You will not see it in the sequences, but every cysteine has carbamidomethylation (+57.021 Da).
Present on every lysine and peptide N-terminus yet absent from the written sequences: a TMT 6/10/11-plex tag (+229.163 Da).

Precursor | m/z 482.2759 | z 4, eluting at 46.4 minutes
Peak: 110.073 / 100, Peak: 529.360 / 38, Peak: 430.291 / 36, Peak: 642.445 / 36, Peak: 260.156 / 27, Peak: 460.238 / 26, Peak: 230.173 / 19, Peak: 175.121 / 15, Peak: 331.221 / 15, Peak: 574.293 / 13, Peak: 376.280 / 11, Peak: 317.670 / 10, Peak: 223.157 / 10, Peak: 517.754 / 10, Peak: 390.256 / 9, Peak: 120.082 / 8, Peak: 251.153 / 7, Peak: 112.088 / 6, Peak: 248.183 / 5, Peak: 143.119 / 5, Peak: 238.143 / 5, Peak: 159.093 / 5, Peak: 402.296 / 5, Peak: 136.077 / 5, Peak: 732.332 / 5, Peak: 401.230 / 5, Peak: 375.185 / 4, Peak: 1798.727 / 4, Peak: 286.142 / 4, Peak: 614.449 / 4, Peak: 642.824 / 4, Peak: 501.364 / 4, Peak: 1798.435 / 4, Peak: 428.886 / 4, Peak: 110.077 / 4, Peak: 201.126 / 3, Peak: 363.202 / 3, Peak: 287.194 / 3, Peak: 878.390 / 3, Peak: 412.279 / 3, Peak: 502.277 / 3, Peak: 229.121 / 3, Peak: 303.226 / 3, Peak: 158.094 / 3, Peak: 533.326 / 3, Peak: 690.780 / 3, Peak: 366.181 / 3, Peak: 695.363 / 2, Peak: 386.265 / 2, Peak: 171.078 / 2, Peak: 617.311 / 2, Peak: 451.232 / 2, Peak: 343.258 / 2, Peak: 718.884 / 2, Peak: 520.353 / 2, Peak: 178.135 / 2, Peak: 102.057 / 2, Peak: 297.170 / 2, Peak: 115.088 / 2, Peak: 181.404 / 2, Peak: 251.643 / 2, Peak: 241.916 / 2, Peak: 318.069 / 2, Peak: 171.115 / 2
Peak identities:
mz,ion
110.07,immonium H
112.09,immonium R-NH3
143.12,internal GL-CO
158.09,y1-NH3
171.12,internal GL
175.12,y1
201.13,internal ID-CO
229.12,internal ID
230.17,whole tag
251.15,y4-H2O^2
251.64,y4-NH3^2
260.16,y4^2
286.14,internal IDG
303.23,a1
317.67,y5^2
331.22,b1
366.18,y6-H2O^2
375.19,y6^2
390.26,b5^2
401.23,y3-NH3
402.30,a2
412.28,b2-H2O
428.89,y11^3
430.29,b2
451.23,y8-H2O^2
460.24,y8^2
501.36,a3
502.28,y4-NH3
517.75,y9^2
529.36,b3
574.29,y10^2
614.45,a4
617.31,y5-NH3
642.45,b4
642.82,y11^2
732.33,y6-NH3
Match: TVVLHIDGLDDTSRR
ID confidence: 0.99
Not ruled out: -
Molecular formula: C79[13C]4H141N24[15N]O27 | Precursor mass error: +11.0 ppm | Backbone bonds with an ion: 11 of 14 | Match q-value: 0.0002 | Precursor neutral mass: 1925.074 Da | Stretches of unproven order: G8-L9, T12-R14

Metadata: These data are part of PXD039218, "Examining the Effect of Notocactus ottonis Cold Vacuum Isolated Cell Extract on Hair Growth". Experimental condition: organism: Mus musculus; material: skin; treatment: vehicle (propylene glycol, ethanol, water); time: 1 week; fraction: 4. The proteins were cleaved with trypsin. Instrument used: Q Exactive. Fragmentation used: HCD.